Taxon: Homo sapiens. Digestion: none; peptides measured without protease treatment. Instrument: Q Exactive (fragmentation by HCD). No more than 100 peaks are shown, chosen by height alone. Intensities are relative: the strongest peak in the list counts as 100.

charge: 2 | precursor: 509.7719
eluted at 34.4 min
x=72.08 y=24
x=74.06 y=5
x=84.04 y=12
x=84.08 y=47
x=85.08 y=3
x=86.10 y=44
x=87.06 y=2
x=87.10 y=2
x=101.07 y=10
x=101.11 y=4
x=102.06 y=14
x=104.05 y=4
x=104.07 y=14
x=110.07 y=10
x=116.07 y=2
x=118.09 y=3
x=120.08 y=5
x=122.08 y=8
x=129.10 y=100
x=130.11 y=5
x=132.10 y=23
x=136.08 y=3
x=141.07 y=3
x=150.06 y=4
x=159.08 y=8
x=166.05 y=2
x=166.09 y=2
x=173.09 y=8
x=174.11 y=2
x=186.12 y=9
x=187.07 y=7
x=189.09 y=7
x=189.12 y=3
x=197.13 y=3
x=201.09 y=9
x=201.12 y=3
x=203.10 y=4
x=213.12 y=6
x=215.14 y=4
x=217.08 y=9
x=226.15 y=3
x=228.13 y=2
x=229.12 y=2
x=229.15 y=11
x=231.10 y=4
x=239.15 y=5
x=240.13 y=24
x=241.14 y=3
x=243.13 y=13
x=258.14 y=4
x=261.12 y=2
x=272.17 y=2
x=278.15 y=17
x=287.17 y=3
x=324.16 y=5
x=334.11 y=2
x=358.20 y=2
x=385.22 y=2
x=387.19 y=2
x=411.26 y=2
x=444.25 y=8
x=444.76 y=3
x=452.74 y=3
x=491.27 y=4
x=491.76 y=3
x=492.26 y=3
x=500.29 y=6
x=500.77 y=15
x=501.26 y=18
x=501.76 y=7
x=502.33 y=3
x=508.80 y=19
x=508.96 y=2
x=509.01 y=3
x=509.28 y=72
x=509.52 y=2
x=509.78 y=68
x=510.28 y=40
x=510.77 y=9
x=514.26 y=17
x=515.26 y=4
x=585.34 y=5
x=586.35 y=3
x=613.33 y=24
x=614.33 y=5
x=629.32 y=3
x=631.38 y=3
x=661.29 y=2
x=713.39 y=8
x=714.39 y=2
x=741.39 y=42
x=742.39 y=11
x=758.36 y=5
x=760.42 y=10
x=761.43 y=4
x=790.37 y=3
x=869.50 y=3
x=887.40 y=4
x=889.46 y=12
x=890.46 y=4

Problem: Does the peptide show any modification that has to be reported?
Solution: No, nothing to report.

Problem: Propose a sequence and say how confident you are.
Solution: RDIEVQKM - 0.99

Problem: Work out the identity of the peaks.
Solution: 150.06 y1, 278.15 y2, 385.22 b3, 514.26 b4, 613.33 b5, 741.39 b6, 585.34 a5, 713.39 a6, 500.77 precursor-H2O(2+), 501.26 precursor-NH3(2+), 72.08 immonium V, 84.04 immonium E-H2O, 84.08 immonium K-NH3, 86.10 immonium L/I, 101.07 immonium Q, 101.11 immonium K, 102.06 immonium E, 104.05 immonium M, 85.08 immonium K-NH3 13C, 87.10 immonium L/I 13C, 501.76 precursor-NH3(2+) 13C, 515.26 b4 13C, 614.33 b5 13C, 714.39 a6 13C, 742.39 b6 13C

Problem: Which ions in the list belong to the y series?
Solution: y1 and y2.

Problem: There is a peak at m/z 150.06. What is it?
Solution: m/z 150.06 is due to y1, that is, the last residue (M), charge 1+.